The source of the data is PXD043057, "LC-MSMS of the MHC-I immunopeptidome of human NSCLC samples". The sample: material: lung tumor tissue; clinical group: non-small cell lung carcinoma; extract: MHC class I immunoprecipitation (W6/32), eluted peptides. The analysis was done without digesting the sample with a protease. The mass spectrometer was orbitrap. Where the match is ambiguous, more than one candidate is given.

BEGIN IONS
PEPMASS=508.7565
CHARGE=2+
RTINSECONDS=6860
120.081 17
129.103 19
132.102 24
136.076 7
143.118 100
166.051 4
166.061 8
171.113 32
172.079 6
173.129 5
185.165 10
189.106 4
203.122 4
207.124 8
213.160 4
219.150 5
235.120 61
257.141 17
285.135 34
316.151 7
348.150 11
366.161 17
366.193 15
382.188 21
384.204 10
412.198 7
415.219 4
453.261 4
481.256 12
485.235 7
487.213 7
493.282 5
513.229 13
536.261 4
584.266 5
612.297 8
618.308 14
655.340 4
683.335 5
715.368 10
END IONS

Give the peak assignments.
132.102 is y1; 618.308 is y5; 715.368 is y6; 171.113 is b2; 536.261 is b5; 683.335 is b6; 143.118 is a2; 655.340 is a6; 366.161 is MPH internal; 382.188 is PHF internal; 384.204 is HFV internal; 481.256 is PHFV internal; 487.213 is HFVC internal; 513.229 is MPHF internal; 584.266 is PHFVC internal; 120.081 is F immonium

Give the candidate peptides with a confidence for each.
* AVMPHFVCL - 0.99

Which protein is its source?
Uncharacterized protein C11orf96 (C11orf96, Q7Z7L8), residues 17 to 25.

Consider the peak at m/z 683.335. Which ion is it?
Ion: b6. m/z: 683.335. Corresponds to the first 6 residues (AVMPHF), charge 1+.